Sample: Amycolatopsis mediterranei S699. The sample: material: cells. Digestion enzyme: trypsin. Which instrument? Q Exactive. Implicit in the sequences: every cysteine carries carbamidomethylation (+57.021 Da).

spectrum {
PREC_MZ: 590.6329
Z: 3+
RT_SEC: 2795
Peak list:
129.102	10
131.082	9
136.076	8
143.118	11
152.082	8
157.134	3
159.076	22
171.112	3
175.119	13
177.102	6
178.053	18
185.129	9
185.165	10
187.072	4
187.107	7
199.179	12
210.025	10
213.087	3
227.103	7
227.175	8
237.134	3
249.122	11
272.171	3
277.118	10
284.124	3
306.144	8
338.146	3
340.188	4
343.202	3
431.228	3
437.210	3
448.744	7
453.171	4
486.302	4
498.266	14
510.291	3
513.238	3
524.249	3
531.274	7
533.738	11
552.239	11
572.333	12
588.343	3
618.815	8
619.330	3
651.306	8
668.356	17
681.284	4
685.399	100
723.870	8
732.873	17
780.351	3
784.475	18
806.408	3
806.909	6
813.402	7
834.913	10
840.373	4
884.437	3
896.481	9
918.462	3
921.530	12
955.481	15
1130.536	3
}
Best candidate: TGFEVDAEHVPSQVVR
Reliability: almost certain
Monoisotopic mass: 1768.8744 Da
Error: +1.4 ppm
Bond coverage: 10 of 15
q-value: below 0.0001
Organism: Amycolatopsis mediterranei
Residues whose order the peaks leave open: D6-E8, S12-V15
Peak annotations: a2 131.08 | b2 159.08 | y1 175.12 | DA internal 187.07 | HV internal 237.13 | FE-28 internal 249.12 | FE internal 277.12 | b3 306.14 | AEH internal 338.15 | y6^2+ 343.20 | AEHV internal 437.21 | DAEH internal 453.17 | y5 588.34 | y11^2+ 618.82 | y12^2+ 668.36 | y6 685.40 | y13-18^2+ 723.87 | y13^2+ 732.87 | y7 784.48 | y14^2+ 806.41 | y15^2+ 834.91 | y8 921.53